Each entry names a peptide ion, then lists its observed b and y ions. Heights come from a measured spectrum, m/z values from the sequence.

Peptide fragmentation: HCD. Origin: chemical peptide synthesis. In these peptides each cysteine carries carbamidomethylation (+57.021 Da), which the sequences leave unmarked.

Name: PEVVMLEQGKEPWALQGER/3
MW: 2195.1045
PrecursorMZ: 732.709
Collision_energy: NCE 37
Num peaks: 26
175.119 14 y1
227.103 83 b2
304.162 1 y2
326.171 45 b3
361.183 9 y3
425.239 13 b4
478.751 5 y8^2+
489.242 12 y4
556.280 7 b5
602.326 13 y5
635.831 1 y11^2+
669.364 4 b6
673.363 27 y6
764.381 3 y13^2+
820.923 1 y14^2+
859.442 15 y7
886.443 3 y15^2+
956.495 100 y8
1050.033 1 y18^2+
1085.537 24 y9
1213.632 5 y10
1270.654 19 y11
1398.712 8 y12
1527.755 7 y13
1640.839 3 y14
1771.880 2 y15

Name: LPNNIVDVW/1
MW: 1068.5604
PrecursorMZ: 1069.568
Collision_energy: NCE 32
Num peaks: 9
205.097 4 y1
211.144 7 b2
325.187 9 b3
439.230 100 b4
518.261 3 y4
552.314 42 b5
651.382 10 b6
766.409 28 b7
865.478 5 b8

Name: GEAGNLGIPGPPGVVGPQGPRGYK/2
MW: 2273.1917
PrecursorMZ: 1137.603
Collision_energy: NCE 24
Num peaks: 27
429.173 2 b5
542.257 6 b6
599.278 7 b7
620.352 2 y5
704.888 4 y14^2+
712.362 39 b8
781.926 42 y16^2+
809.415 1 b9
838.468 5 y17^2+
866.437 6 b10
866.978 7 y18^2+
902.484 4 y8
923.520 5 y19^2+
959.506 16 y9
1009.053 3 y21^2+
1044.571 14 y22^2+
1058.574 8 y10
1064.550 3 b23^2+
1216.632 2 b14
1311.717 4 y13
1315.700 4 b15
1372.722 1 b16
1408.770 9 y14
1465.791 4 y15
1562.844 100 y16
1675.928 1 y17
1732.949 3 y18

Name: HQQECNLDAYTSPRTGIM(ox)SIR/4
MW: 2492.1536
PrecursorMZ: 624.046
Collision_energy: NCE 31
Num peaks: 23
175.119 10 y1
262.117 8 b4^2+
266.125 7 b2
288.203 2 y2
342.132 4 b5^2+
394.183 13 b3
399.153 8 b6^2+
455.695 18 b7^2+
523.226 32 b4
523.792 15 y9^2+
567.308 24 y10^2+
617.832 78 y11^2+
683.257 16 b5
692.376 4 y6
699.364 54 y12^2+
734.882 60 y13^2+
792.396 100 y14^2+
797.299 47 b6
848.938 10 y15^2+
901.400 4 b15^2+
910.384 5 b7
1025.411 8 b8
1096.448 8 b9

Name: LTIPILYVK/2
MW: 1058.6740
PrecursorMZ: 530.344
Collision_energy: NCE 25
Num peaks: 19
147.113 1 y1
215.139 25 b2
246.181 1 y2
318.210 1 y5^2+
328.223 1 b3
366.736 19 y6^2+
409.245 2 y3
423.278 22 y7^2+
425.276 1 b4
473.802 1 y8^2+
522.329 2 y4
538.360 1 b5
635.413 2 y5
651.444 1 b6
732.465 100 y6
814.507 1 b7
845.549 20 y7
913.576 1 b8
946.597 6 y8

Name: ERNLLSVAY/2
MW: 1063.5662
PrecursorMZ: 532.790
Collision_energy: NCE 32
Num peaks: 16
182.081 100 y1
253.118 54 y2
257.143 1 b4^2+
286.151 2 b2
313.685 2 b5^2+
352.187 1 y3
357.201 6 b6^2+
400.194 3 b3
406.735 1 b7^2+
439.219 1 y4
442.253 1 b8^2+
513.278 10 b4
626.362 20 b5
713.394 58 b6
812.462 65 b7
883.500 43 b8

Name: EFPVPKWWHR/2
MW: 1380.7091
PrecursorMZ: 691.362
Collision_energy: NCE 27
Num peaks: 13
175.119 13 y1
277.118 14 b2
374.171 18 b3
455.246 56 y6^2+
473.239 7 b4
498.257 4 y3
553.306 87 y8^2+
626.841 25 y9^2+
684.336 11 y4
812.431 5 y5
909.484 100 y6
1008.553 8 y7
1105.605 29 y8

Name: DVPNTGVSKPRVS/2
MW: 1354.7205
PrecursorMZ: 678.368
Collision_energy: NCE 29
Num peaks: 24
106.050 1 y1
215.103 2 b2
312.155 1 b3
361.219 1 y3
415.248 1 y8^2+
426.198 1 b4
458.272 7 y4
465.772 2 y9^2+
522.793 3 y10^2+
527.246 1 b5
571.320 100 y11^2+
576.312 1 b11^2+
584.267 1 b6
586.367 2 y5
620.854 5 y12^2+
625.846 1 b12^2+
673.399 8 y6
683.336 1 b7
772.468 2 y7
829.489 6 y8
898.463 1 b9
930.537 5 y9
1044.580 2 y10
1141.632 6 y11

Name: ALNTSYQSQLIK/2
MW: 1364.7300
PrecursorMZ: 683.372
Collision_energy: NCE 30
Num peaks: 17
147.113 35 y1
185.128 48 b2
260.197 18 y2
299.171 20 b3
373.281 14 y3
400.219 10 b4
487.251 2 b5
501.340 7 y4
534.290 8 y9^2+
588.372 41 y5
591.312 3 y10^2+
716.430 56 y6
879.493 100 y7
966.525 88 y8
1067.573 58 y9
1106.548 2 b10
1181.616 57 y10

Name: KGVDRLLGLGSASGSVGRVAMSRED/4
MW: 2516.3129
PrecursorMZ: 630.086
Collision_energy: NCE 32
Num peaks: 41
134.045 3 y1
186.124 1 b2
278.664 1 b5^2+
285.192 1 b3
335.206 2 b6^2+
391.748 6 b7^2+
400.219 1 b4
420.259 4 b8^2+
476.801 10 b9^2+
505.311 4 b10^2+
506.221 1 y4
510.748 2 y9^2+
548.827 5 b11^2+
560.277 3 y17^3+
560.282 3 y10^2+
570.992 1 b18^3+
584.346 5 b12^2+
603.798 5 y11^2+
627.694 1 b20^3+
627.862 2 b13^2+
632.309 18 y12^2+
669.404 1 b6
675.825 41 y13^2+
699.889 1 b15^2+
700.385 1 b22^3+
706.708 7 y21^3+
708.298 3 y6
711.344 19 y14^2+
745.050 7 y22^3+
754.860 14 y15^2+
778.073 13 y23^3+
782.488 1 b7
783.370 44 y16^2+
797.080 100 y24^3+
807.367 2 y7
839.510 3 b8
839.912 2 y17^2+
868.423 10 y18^2+
924.965 2 y19^2+
952.594 1 b9
1009.615 1 b10

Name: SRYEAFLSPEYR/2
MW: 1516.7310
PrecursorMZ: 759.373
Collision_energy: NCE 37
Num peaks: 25
175.119 48 y1
244.140 19 b2
338.182 100 y2
377.680 1 b6^2+
407.204 5 b3
434.222 1 b7^2+
467.225 1 y3
477.738 2 b8^2+
526.264 1 b9^2+
536.246 16 b4
564.278 18 y4
607.283 8 b5
651.310 23 y5
715.857 3 y11^2+
754.352 19 b6
764.394 20 y6
867.436 13 b7
911.462 21 y7
954.468 20 b8
982.499 28 y8
1051.521 1 b9
1111.542 15 y9
1180.563 26 b10
1274.605 20 y10
1343.627 2 b11